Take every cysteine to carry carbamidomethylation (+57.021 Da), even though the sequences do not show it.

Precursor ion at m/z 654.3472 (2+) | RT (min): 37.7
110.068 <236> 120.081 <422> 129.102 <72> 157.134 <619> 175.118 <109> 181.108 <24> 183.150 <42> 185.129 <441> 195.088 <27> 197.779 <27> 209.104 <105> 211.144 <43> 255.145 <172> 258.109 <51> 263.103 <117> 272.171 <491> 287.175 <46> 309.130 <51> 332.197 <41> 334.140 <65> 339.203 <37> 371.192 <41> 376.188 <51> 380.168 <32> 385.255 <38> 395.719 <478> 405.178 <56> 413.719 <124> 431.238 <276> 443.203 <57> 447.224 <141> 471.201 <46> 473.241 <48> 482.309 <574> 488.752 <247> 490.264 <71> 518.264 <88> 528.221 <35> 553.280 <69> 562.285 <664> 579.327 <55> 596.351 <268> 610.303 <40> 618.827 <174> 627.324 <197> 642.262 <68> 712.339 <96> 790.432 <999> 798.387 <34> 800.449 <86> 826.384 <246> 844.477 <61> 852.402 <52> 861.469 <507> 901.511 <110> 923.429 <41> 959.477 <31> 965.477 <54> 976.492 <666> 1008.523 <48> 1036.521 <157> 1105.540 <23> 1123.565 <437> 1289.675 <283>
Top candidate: ALFDAHGNPIPR
Confidence: 99%
PTMs: none | Formula: C59H90N18O16 | Calculated monoisotopic mass: 1306.6782 Da | Cleavages seen: 10 of 11 | Protein match: Uncharacterized protein (SMACR_00736, A0A8S9A4V8) | Position in protein: 335-346 | Observed mass: 1306.680 Da
Fragment matches:
110.068 <236> [?] 120.081 <422> [immonium F] 129.102 <72> [?] 157.134 <619> [a(2)+] 175.118 <109> [y(1)+] 181.108 <24> [internal AH-CO] 183.150 <42> [internal PI-CO] 185.129 <441> [b(2)+] 195.088 <27> [internal HG] 197.779 <27> [?] 209.104 <105> [internal AH] 211.144 <43> [internal PI] 255.145 <172> [y(2)-NH3+] 258.109 <51> [?] 263.103 <117> [internal FD] 272.171 <491> [y(2)+] 287.175 <46> [?] 309.130 <51> [internal HGN] 332.197 <41> [b(3)+] 334.140 <65> [internal FDA] 339.203 <37> [?] 371.192 <41> [?] 376.188 <51> [internal LFD] 380.168 <32> [internal AHGN] 385.255 <38> [y(3)+] 395.719 <478> [y(7)++] 405.178 <56> [?] 413.719 <124> [?] 431.238 <276> [y(8)++] 443.203 <57> [?] 447.224 <141> [b(4)+] 471.201 <46> [internal FDAH] 473.241 <48> [?] 482.309 <574> [y(4)+] 488.752 <247> [y(9)++] 490.264 <71> [a(5)+] 518.264 <88> [b(5)+] 528.221 <35> [?] 553.280 <69> [y(10)-H2O++] 562.285 <664> [y(10)++] 579.327 <55> [y(5)-NH3+] 596.351 <268> [y(5)+] 610.303 <40> [?] 618.827 <174> [y(11)++] 627.324 <197> [?] 642.262 <68> [?] 712.339 <96> [b(7)+] 790.432 <999> [y(7)+] 798.387 <34> [a(8)+] 800.449 <86> [?] 826.384 <246> [b(8)+] 844.477 <61> [?] 852.402 <52> [?] 861.469 <507> [y(8)+] 901.511 <110> [?] 923.429 <41> [b(9)+] 959.477 <31> [y(9)-NH3+] 965.477 <54> [?] 976.492 <666> [y(9)+] 1008.523 <48> [a(10)+] 1036.521 <157> [b(10)+] 1105.540 <23> [?] 1123.565 <437> [y(10)+] 1289.675 <283> [?]

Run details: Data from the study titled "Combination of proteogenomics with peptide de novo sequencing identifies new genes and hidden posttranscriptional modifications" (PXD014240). Biological source: Sordaria macrospora. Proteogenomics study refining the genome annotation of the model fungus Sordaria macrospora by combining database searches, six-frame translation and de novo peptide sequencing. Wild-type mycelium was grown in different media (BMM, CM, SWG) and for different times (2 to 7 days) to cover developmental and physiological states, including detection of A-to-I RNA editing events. Sample details: strain: R19027 (wild type); genotype: wild type; genome: PRJNA391581; material: mycelium; time: 7 days; medium: BMM liquid medium; method: trypsin digestion, pH 8. The protein sample was treated with trypsin for digestion.